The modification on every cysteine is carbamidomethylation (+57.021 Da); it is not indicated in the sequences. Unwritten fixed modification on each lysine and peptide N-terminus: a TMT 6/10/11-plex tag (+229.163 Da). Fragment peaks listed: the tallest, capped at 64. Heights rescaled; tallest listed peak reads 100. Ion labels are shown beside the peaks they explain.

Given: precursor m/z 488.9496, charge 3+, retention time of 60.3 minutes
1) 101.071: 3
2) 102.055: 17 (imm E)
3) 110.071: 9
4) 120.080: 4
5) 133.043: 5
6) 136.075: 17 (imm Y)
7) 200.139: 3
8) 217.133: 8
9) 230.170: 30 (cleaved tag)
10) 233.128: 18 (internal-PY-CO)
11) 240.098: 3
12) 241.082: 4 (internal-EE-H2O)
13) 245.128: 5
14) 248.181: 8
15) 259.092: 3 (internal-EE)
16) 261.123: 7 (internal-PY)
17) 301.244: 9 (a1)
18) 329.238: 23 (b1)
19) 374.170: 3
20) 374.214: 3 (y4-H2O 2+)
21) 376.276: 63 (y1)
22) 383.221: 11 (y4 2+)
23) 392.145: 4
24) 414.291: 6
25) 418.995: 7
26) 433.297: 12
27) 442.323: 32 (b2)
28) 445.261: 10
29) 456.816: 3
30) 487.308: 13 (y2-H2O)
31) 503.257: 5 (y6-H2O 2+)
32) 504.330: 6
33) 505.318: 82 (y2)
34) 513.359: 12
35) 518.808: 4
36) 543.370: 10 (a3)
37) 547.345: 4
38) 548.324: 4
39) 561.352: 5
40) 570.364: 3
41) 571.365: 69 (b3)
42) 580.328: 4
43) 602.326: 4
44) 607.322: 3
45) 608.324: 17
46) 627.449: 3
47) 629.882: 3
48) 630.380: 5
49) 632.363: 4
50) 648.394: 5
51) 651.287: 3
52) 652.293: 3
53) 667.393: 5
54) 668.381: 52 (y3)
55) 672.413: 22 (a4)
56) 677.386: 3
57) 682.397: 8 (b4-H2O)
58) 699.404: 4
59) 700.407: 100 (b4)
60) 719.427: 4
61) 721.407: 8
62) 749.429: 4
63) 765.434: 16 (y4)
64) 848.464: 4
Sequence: VLEEPYEK - confident, 99%
Molecular formula: C62[13C]8H111N11[15N]2O20; Intensity explained: 74%; Bonds covered: 7 of 7; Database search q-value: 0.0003; Protein match: PDZ domain-containing protein (PDZK1, A0ABI7ZKX1); Location: 504-511; Organism: Felis catus; Precursor neutral mass: 1463.827 Da

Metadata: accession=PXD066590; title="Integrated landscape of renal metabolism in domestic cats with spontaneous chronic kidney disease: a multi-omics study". This one is from Felis catus. Sample conditions: material: kidney medulla. The protease here was trypsin. Analysis was carried out on Orbitrap Fusion Lumos.